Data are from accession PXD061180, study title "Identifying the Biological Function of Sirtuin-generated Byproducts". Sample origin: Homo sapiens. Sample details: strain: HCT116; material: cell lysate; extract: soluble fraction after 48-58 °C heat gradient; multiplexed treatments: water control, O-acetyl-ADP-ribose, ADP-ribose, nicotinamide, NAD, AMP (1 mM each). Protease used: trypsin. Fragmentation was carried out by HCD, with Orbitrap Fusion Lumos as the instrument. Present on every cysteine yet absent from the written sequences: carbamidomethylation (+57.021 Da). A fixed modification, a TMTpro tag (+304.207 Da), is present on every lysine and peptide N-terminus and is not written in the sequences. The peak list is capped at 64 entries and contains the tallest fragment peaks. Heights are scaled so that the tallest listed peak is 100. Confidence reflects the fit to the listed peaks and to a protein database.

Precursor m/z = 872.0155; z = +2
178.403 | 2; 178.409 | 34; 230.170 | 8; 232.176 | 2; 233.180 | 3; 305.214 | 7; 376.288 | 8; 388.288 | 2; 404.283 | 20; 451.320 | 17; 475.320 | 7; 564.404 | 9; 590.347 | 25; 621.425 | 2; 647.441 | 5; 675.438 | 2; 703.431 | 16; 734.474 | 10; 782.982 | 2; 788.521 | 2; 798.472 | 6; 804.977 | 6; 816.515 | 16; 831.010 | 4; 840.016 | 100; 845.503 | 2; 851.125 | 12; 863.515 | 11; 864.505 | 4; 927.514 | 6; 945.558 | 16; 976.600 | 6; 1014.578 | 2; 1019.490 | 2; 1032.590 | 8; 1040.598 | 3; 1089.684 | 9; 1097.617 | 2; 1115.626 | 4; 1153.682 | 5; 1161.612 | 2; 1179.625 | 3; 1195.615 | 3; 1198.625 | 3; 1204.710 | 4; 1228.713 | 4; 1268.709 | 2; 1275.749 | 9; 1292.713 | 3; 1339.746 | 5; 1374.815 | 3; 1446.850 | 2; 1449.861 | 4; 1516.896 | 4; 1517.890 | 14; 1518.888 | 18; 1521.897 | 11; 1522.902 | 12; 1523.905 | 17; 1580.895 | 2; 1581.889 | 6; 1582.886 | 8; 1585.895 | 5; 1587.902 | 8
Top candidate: VADLIESM(ox)LK
Confidence: 99%
Alternative assignments: nothing close
Formula: C65[13C]14H137N13[15N]4O23S; Theoretical neutral mass: 1742.0145 Da; Source protein: L-lactate dehydrogenase B chain (LDHB, P07195); Taxon: Homo sapiens; Specificity: one end was not made by the enzyme; Residues the ladder does not order: none
Fragment assignments: y1 +K 451.320 | y2 +L 564.404 | y4 +SM(ox) 798.472 | y5 +E 927.514 | y6 +I 1040.598 | y7 +L 1153.682 | y8 +D 1268.709 | y9 +A 1339.746 | b1 +V 404.283 | b2 +A 475.320 | b3 +D 590.347 | b4 +L 703.431 | b5 +I 816.515 | b6 +E 945.558 | b7 +S 1032.590 | b8 +M(ox) 1179.625 | b9 +L 1292.713 | y3-64 647.441 | y4-64 734.474 | y5-64 863.515 | y6-64 976.600 | y7-64 1089.684 | y8-64 1204.710 | y9-64 1275.749 | b7-18 1014.578 | b8-64 1115.626 | b8-18 1161.612 | b9-64 1228.713 | a1 376.288 | a4 675.438 | a5 788.521 | p-64^2 840.016 | whole tag 305.214